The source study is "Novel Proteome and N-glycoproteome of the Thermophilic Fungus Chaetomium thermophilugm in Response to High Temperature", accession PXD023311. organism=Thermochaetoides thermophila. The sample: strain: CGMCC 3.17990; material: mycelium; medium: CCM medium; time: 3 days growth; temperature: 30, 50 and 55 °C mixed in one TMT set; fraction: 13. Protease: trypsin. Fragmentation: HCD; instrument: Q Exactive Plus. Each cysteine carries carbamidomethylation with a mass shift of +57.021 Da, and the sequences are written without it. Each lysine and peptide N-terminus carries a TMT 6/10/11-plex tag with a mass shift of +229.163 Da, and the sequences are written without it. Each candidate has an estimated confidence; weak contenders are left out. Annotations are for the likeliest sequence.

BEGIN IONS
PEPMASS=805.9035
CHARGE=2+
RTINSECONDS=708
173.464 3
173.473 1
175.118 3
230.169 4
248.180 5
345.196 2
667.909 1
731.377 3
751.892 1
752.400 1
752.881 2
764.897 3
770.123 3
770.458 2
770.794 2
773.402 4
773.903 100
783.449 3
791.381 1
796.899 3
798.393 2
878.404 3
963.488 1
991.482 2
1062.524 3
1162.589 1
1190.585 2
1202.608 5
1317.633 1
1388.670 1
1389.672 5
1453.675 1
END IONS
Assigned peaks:
175.118 → y1
230.169 → tag ion
345.196 → b1
773.903 → p-64^2
796.899 → p-18^2
878.404 → b8
963.488 → a9
991.482 → b9
1062.524 → b10
1162.589 → a11
1190.585 → b11
1202.608 → y13-64
Plausible peptides:
1. DGGGSSTSIAQM(+15.99)VR (0.90)
Monoisotopic mass: 1609.7933 Da
Intensity explained: 73%
Cleavages seen: 6 of 13
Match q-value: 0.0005
Source protein: Carboxylic ester hydrolase (CTHT_0055310, G0SBZ2)
Residues: 105-118
Taxon: Chaetomium thermophilum
Measured neutral mass: 1609.792 Da